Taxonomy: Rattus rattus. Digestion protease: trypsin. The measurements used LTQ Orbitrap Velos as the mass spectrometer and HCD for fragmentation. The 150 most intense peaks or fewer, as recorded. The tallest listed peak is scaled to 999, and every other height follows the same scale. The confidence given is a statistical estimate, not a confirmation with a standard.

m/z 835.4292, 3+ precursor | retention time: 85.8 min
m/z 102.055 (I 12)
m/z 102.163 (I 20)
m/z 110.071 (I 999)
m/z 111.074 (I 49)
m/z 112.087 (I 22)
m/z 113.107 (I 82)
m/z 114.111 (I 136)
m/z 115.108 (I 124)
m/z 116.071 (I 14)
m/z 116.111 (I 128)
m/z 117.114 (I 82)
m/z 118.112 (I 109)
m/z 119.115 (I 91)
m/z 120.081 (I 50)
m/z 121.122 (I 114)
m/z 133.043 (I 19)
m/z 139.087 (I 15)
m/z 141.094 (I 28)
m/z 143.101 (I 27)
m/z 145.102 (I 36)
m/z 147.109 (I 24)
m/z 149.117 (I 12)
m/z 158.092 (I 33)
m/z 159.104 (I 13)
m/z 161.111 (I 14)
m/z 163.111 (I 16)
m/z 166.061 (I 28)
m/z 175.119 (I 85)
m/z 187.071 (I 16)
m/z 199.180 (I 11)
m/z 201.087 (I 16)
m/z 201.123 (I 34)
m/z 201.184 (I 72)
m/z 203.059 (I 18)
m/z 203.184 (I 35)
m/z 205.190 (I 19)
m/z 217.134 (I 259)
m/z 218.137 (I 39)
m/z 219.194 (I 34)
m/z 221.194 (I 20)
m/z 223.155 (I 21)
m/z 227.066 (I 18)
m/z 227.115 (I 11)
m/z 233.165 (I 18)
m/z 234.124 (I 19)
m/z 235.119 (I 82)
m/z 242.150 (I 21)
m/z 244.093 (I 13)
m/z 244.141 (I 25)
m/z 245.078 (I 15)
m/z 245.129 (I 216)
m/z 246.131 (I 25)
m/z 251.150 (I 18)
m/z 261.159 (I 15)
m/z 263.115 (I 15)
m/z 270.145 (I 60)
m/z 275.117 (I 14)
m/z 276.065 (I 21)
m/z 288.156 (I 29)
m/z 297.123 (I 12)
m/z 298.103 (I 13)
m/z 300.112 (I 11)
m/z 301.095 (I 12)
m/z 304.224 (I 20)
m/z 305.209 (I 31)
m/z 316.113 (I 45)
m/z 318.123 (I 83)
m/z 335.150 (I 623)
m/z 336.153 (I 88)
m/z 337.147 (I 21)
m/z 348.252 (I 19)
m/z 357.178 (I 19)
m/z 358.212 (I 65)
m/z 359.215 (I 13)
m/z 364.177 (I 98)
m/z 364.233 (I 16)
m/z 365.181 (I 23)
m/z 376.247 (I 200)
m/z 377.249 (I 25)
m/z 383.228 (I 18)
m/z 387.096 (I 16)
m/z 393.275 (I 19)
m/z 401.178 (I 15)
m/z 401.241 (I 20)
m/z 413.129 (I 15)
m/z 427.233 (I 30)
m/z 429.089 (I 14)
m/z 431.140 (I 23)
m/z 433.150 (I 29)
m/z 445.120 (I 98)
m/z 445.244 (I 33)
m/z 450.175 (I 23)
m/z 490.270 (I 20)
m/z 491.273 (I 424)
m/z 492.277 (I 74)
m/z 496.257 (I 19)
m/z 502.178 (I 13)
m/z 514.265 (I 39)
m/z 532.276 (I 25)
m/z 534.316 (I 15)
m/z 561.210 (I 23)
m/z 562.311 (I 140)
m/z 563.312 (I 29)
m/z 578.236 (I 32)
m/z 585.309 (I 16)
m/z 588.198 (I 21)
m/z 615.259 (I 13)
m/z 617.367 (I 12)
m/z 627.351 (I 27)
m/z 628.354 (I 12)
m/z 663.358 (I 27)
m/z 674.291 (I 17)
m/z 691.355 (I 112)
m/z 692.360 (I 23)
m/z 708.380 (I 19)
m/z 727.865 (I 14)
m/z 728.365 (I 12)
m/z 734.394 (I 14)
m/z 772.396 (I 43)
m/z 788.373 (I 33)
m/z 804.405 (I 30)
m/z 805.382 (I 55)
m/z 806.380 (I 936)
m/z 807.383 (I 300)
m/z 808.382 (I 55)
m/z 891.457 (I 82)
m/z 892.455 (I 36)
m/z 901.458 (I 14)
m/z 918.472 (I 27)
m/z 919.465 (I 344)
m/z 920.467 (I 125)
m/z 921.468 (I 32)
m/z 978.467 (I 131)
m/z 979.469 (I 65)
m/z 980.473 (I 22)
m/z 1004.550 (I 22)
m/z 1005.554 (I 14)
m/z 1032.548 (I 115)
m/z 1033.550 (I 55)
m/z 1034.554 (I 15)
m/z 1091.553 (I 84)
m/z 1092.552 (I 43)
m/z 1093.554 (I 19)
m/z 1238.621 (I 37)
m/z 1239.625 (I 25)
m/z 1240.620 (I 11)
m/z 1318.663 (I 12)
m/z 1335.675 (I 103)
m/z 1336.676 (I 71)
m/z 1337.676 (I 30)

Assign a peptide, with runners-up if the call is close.
[iTRAQ8plex]-ADAEDLLHPFLSSILQDC[Carbamidomethyl]R (confident, 99%)

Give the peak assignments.
102.055 (immonium E); 110.071 (immonium H); 111.074 (immonium H 13C); 112.087 (immonium R-NH3); 113.107 (tag reporter); 114.111 (tag reporter); 115.108 (tag reporter); 116.111 (tag reporter); 117.114 (tag reporter); 118.112 (tag reporter); 119.115 (tag reporter); 121.122 (tag reporter); 133.043 (immonium C(cam)); 158.092 (y1-NH3+); 175.119 (y1+); 187.071 (internal DA); 201.087 (internal AE); 201.123 (internal LS); 217.134 (internal PF-CO); 218.137 (internal PF-CO 13C); 223.155 (internal LH-CO); 227.066 (internal ED-H2O); 233.165 (internal FL-CO); 235.119 (internal HP); 242.150 (internal LQ); 244.093 (internal QD); 245.078 (internal ED); 245.129 (internal PF); 246.131 (internal PF 13C); 251.150 (internal LH); 261.159 (internal FL); 270.145 (internal LSS-H2O); 276.065 (internal DC[Carbamidomethyl]); 288.156 (internal LSS); 298.103 (internal DAE-H2O); 305.209 (intact tag); 316.113 (internal DAE); 318.123 (y2-NH3+); 335.150 (y2+); 336.153 (y2+ 13C); 348.252 (a1+); 357.178 (internal LQD); 358.212 (internal PFL); 359.215 (internal PFL 13C); 364.233 (internal LLH); 376.247 (b1+); 377.249 (b1+ 13C); 401.241 (internal LSSI); 431.140 (internal DAED); 433.150 (y3-NH3+); 445.244 (internal PFLS); 450.175 (y3+); 491.273 (b2+); 492.277 (b2+ 13C); 532.276 (internal PFLSS); 534.316 (a3+); 561.210 (y4-NH3+); 562.311 (b3+); 563.312 (b3+ 13C); 578.236 (y4+); 585.309 (b8++); 663.358 (a4+); 674.291 (y5-NH3+); 691.355 (b4+); 692.360 (b4+ 13C); 727.865 (y12-H2O++); 728.365 (y12-H2O++ 13C); 788.373 (b5-H2O+); 804.405 (y6+); 806.380 (b5+); 807.383 (b5+ 13C); 808.382 (b5+ 13C2); 901.458 (b6-H2O+); 919.465 (b6+); 920.467 (b6+ 13C); 921.468 (b6+ 13C2); 978.467 (y8+); 979.469 (y8+ 13C); 980.473 (y8+ 13C2); 1004.550 (a7+); 1005.554 (a7+ 13C); 1032.548 (b7+); 1033.550 (b7+ 13C); 1034.554 (b7+ 13C2); 1091.553 (y9+); 1092.552 (y9+ 13C); 1093.554 (y9+ 13C2); 1238.621 (y10+); 1239.625 (y10+ 13C); 1240.620 (y10+ 13C2); 1318.663 (y11-NH3+); 1335.675 (y11+); 1336.676 (y11+ 13C); 1337.676 (y11+ 13C2)